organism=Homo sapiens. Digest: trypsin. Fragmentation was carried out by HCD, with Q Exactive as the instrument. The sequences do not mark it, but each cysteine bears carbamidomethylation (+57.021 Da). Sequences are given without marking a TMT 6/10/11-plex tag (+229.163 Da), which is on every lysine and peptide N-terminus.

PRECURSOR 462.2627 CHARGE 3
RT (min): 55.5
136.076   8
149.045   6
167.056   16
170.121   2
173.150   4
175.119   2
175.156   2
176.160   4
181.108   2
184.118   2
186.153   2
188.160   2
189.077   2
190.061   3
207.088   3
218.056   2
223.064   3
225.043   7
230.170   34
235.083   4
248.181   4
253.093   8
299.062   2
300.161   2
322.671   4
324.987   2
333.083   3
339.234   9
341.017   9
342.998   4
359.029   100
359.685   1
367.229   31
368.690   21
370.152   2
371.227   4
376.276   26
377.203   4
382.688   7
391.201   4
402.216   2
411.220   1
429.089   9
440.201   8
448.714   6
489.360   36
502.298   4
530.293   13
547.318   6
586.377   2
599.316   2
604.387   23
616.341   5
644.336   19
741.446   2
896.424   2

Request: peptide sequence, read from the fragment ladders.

The precursor m/z of 462.2627 at charge 3+ translates to a neutral mass of 1383.766 Da.

y series, read from the C-terminus, starting from water plus a proton (19.018):
y1 376.276: +357.258 = K(+229.16)
y2 489.360: +113.084 = L/I
y3 604.387: +115.027 = D
y4 741.446: +137.059 = H
The whole peptide (MH+) lies 643.33 above the last y ion, matching a gap (residues unknown)

b series read N-terminus first; origin at a proton (1.007):
b1 367.229: +366.222 = H with the terminal +229.16
b2 530.293: +163.064 = Y
b3 644.336: +114.043 = N
b5 896.424: +252.088 = a gap consistent with D + H
Remaining mass between the last b ion and MH+ - H2O: 470.34 = a gap consistent with K(+229.16) + L/I

The peptide HYNHDLK is the match, with a theoretical mass of 1383.766 Da. The steps do not tell L from I, so the letters chosen there are not shown by the ladders.

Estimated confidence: 99%
Annotated peaks:
ion	m/z
y2	489.36
intact tag	230.17
b1	367.23
y1	376.28
y3	604.39
b3	644.34
b2	530.29
a1	339.23
internal HD	253.09
imm. Y	136.08
b5-17^2	440.20
b4-17^2	382.69
b5^2	448.71
a3	616.34
a2	502.30
y4^2	371.23
b3^2	322.67
b4^2	391.20
y4	741.45
b5	896.42
y3-18	586.38
b1^2	184.12